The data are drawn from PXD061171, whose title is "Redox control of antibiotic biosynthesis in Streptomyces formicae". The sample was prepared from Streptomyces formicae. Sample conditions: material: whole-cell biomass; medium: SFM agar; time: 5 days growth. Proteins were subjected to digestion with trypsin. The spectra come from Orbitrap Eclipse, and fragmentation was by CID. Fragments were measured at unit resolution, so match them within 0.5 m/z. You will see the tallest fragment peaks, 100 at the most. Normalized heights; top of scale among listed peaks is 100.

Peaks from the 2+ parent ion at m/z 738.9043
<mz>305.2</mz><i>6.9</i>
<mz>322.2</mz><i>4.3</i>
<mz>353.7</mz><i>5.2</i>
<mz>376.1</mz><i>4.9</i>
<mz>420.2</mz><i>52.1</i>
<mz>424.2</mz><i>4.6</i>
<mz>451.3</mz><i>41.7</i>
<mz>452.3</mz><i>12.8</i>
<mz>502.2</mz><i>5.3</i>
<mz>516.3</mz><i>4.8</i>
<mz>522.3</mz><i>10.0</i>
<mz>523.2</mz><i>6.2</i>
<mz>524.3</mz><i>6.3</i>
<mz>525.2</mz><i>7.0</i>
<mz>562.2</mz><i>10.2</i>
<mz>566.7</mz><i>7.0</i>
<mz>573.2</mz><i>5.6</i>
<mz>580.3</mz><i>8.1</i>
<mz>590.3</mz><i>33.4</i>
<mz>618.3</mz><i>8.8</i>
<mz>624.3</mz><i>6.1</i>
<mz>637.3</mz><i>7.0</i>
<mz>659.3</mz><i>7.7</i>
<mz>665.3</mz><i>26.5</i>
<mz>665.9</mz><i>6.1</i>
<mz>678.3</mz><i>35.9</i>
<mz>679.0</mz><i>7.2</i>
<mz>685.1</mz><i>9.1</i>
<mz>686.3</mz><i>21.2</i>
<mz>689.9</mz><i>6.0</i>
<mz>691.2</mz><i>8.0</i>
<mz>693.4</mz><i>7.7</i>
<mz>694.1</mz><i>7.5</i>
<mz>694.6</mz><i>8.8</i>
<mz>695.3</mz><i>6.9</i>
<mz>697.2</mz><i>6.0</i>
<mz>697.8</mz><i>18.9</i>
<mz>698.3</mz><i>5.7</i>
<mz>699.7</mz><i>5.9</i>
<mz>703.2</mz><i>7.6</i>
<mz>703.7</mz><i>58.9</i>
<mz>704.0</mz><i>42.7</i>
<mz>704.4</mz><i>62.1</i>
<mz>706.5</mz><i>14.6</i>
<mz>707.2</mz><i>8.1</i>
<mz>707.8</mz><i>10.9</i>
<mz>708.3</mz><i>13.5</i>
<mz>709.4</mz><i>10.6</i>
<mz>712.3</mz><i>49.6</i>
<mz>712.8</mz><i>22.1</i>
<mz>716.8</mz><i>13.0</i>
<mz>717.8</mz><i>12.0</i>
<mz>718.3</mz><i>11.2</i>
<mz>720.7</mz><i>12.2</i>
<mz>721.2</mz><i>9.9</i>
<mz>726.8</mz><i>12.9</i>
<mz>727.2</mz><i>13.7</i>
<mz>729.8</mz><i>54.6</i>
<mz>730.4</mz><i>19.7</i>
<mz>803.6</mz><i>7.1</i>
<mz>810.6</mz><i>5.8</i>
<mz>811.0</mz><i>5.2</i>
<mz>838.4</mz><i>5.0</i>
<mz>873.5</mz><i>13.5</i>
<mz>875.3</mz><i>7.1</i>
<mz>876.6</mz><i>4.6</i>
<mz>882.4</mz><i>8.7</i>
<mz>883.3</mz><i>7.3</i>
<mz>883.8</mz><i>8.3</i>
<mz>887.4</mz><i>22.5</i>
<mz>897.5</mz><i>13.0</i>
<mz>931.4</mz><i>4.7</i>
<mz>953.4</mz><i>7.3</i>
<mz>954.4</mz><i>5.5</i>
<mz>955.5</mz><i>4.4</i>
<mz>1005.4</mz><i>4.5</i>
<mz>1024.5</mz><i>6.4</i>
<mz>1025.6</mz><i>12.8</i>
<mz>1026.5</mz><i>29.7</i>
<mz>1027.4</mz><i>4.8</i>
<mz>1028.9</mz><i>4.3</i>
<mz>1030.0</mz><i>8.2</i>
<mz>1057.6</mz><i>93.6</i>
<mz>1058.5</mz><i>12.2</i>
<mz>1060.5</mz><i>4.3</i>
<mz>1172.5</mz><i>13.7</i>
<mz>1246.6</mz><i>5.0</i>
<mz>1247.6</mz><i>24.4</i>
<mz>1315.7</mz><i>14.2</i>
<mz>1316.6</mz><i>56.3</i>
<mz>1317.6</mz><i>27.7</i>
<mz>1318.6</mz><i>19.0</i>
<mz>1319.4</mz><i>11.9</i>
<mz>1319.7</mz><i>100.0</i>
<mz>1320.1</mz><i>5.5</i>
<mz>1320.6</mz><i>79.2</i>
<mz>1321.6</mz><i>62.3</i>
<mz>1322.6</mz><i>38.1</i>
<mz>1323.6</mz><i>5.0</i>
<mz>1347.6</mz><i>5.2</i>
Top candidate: [TMTpro]-DGLFC[Carbamidomethyl]EK[TMTpro]
Est. probability: 0.85
Mods: a TMTpro tag on the N-terminus, carbamidomethylation on C5 and a TMTpro tag on K7
Monoisotopic mass: 1475.7939 Da
Error: +0.1 ppm
Backbone bonds with an ion: 4 of 6
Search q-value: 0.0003
Observed mass: 1475.794 Da
Order not fixed by the main ion series: G2-L3, F4-C5
Annotated peaks: [(420.2, "b1"), (451.3, "y1"), (452.3, "y1 iso1"), (580.3, "y2"), (590.3, "b3"), (729.8, "precursor-H2O++"), (887.4, "y4"), (897.5, "b5"), (1026.5, "b6"), (1027.4, "b6 iso1"), (1057.6, "y6"), (1058.5, "y6 iso1")]